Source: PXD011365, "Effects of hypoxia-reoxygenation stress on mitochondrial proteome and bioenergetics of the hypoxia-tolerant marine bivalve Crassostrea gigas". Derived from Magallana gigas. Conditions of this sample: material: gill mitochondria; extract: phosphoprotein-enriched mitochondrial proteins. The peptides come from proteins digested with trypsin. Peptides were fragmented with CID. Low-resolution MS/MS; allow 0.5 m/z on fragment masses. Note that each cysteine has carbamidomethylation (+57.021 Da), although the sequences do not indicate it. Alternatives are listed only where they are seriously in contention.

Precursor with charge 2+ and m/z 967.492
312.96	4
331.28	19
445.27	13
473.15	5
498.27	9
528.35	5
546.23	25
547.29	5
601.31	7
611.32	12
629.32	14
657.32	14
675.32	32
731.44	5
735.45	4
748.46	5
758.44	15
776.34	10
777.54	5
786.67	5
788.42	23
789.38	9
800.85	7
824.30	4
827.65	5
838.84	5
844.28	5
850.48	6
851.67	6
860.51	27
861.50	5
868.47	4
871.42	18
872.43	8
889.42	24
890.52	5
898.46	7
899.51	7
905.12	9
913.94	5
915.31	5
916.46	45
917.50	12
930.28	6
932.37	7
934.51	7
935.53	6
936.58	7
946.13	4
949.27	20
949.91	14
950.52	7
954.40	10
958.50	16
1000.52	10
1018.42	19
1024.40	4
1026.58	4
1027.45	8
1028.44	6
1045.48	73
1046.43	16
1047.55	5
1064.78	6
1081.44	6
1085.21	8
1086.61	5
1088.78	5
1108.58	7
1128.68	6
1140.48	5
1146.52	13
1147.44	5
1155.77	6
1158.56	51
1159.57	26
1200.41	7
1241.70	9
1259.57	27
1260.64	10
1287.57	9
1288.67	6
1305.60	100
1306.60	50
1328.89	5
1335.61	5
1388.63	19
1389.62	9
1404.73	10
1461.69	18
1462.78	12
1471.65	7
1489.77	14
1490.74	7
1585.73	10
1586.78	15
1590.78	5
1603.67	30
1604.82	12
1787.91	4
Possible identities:
1. ITEEGVFLEQLETNPSK - very strong
PTMs: none | Formula: C85H136N20O31 | Explained intensity: 77% | Backbone bonds with an ion: 14 of 16 | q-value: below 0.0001
Annotated peaks:
mz,ion
331.28,y3
445.27,y4
473.15,b4
546.23,y5
547.29,y5 M+1
601.31,a6
611.32,b6-H2O
629.32,b6
657.32,y6-H2O
675.32,y6
731.44,y13++
748.46,a7
758.44,b7-H2O
776.34,b7
777.54,b7 M+1
788.42,y7
789.38,y7 M+1
860.51,y15++
871.42,b8-H2O
872.43,b8-H2O M+1
889.42,b8
890.52,b8 M+1
898.46,y8-H2O
916.46,y8
917.50,y8 M+1
958.50,p-H2O++
1000.52,b9-H2O
1018.42,b9
1027.45,y9-H2O
1045.48,y9
1046.43,y9 M+1
1140.48,y10-H2O
1146.52,b10
1147.44,b10 M+1
1158.56,y10
1159.57,y10 M+1
1259.57,b11
1260.64,b11 M+1
1287.57,y11-H2O
1305.60,y11
1306.60,y11 M+1
1388.63,b12
1389.62,b12 M+1
1404.73,y12
1461.69,y13
1462.78,y13 M+1
1471.65,b13-H2O
1489.77,b13
1490.74,b13 M+1
1585.73,b14-H2O
1586.78,b14-NH3
1590.78,y14
1603.67,b14
1604.82,b14 M+1
1787.91,b16